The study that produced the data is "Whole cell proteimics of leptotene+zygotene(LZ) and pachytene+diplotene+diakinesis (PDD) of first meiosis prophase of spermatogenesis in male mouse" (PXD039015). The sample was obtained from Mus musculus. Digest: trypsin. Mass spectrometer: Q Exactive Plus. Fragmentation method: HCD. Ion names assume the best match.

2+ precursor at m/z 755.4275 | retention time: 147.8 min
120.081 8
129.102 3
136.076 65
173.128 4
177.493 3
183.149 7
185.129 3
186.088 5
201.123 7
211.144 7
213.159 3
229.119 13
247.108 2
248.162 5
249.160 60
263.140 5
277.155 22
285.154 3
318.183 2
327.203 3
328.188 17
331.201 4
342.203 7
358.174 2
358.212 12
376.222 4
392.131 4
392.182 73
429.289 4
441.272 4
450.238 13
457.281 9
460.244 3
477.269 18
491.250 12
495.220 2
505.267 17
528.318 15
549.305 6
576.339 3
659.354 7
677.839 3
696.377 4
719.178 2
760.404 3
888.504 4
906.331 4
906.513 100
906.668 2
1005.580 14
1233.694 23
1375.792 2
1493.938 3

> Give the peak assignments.
248.162 [y2], 450.238 [y4], 549.305 [y5], 696.377 [y6], 906.513 [y8], 1005.580 [y9], 1233.694 [y11], 277.155 [b2], 392.182 [b3], 505.267 [b4], 129.102 [y1-H2O], 888.504 [y8-H2O], 249.160 [a2], 477.269 [a4], 183.149 [int PL-CO], 201.123 [int ID-CO], 211.144 [int PL], 213.159 [int LV], 229.119 [int ID], 318.183 [int FVA], 328.188 [int DLV], 342.203 [int IDL], 358.212 [int PLF], 441.272 [int IDLV], 457.281 [int VPLF], 528.318 [int PLFVA], 120.081 [imm(F)], 136.076 [imm(Y)]

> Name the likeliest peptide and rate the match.
1. YIDLVPLFVAMTK, probability 99%

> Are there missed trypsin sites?
None were missed.

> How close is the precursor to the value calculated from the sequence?
Calculation gives m/z 755.4229, hence an error of +6.1 ppm.

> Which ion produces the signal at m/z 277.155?
m/z 277.155 is assigned as b2, that is, the first 2 residues (YI), charge 1+.